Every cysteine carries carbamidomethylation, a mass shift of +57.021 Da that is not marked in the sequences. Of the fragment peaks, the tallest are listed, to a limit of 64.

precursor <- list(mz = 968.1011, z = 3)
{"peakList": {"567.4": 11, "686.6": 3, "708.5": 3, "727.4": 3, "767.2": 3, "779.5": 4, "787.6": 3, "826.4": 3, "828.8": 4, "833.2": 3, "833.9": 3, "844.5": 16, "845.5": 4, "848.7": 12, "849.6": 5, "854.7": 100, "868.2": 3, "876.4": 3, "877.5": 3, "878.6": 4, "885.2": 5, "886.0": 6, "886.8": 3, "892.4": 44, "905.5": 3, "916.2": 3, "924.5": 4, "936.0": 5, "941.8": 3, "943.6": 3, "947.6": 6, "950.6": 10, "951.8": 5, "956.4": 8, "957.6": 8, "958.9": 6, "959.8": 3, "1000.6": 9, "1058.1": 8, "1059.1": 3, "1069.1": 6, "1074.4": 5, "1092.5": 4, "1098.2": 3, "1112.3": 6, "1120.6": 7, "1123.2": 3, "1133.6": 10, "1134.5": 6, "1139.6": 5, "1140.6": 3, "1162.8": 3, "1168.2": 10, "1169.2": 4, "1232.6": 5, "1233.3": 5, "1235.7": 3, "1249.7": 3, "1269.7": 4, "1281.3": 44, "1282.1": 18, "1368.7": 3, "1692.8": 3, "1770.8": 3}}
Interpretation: LDLPEGYDGWQAHDATPQEASEGIM[Oxidation]R (prob. 0.90)
Chemical formula: C124H184N34O45S
Monoisotopic mass: 2901.2876 Da
Matched intensity: 54%
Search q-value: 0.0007
Measured neutral mass: 2901.281 Da
Assigned peaks: 567.4 (y10++); 708.5 (y6); 848.7 (y23-H2O+++ or y23-NH3+++); 854.7 (y23+++); 892.4 (y24+++); 1000.6 (y18++); 1058.1 (y19++); 1098.2 (b20++); 1133.6 (y10); 1134.5 (y10 iso1); 1139.6 (y20++); 1168.2 (y21++); 1232.6 (y22++); 1281.3 (y23++)

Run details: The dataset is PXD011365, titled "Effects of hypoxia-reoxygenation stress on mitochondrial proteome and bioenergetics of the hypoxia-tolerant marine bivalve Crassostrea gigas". Source species: Magallana gigas. Recorded for this sample: material: gill mitochondria; extract: phosphoprotein-enriched mitochondrial proteins. Protease: trypsin. Fragmentation = CID. Fragment m/z values are accurate only to about 0.5.